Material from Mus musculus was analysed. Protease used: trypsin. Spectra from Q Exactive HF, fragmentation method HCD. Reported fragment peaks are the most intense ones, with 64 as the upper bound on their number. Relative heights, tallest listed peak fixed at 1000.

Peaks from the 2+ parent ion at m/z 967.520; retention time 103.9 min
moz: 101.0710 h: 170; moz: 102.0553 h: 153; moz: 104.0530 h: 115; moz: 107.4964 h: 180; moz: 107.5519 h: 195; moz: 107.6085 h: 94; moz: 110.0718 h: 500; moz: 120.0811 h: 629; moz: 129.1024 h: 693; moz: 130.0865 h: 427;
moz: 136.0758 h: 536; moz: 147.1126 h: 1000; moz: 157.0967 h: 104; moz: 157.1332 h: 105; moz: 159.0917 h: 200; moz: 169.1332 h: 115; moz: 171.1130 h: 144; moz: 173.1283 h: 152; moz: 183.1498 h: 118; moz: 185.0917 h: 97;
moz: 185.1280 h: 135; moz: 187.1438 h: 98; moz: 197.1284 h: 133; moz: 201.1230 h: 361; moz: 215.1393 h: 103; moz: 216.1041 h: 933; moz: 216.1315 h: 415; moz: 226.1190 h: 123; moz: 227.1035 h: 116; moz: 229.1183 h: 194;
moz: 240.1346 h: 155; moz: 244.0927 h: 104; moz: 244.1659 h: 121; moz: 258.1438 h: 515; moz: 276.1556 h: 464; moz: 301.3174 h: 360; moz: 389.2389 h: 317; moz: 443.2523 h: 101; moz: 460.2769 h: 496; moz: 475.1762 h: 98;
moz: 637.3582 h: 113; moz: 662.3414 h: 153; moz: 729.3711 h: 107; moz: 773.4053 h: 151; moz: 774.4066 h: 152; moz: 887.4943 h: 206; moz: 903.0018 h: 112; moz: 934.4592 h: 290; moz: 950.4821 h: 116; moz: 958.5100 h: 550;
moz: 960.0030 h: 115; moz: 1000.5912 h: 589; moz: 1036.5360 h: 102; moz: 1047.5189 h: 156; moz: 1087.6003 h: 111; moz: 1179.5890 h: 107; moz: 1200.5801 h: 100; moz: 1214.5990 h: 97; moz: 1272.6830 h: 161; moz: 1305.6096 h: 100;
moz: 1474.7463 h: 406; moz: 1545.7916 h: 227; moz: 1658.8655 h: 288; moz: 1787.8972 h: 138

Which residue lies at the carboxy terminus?
The residue is lysine (K).

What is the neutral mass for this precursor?
From (m/z − 1.00728) × 2 we get 1933.025 Da.

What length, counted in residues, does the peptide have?
17 residues in total.

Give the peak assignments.
147.1126 y1, 276.1556 y2, 389.2389 y3, 460.2769 y4, 662.3414 y6, 934.4592 y9, 1047.5189 y10, 903.0018 y16++, 229.1183 b2, 774.4066 b6, 887.4943 b7, 1000.5912 b8, 1087.6003 b9, 1272.6830 b11, 1474.7463 b13, 1545.7916 b14, 773.4053 b14++, 1658.8655 b15, 1787.8972 b16, 129.1024 y1-H2O, 130.0865 y1-NH3, 258.1438 y2-H2O, 443.2523 y4-NH3, 729.3711 b13-NH3++, 102.0553 a1, 201.1230 a2, 958.5100 prec-H2O++, 157.1332 int AL-CO, 185.1280 int AL, 120.0811 immonium F

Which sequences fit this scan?
EVFIRELISNASDALEK
Confidence: 90%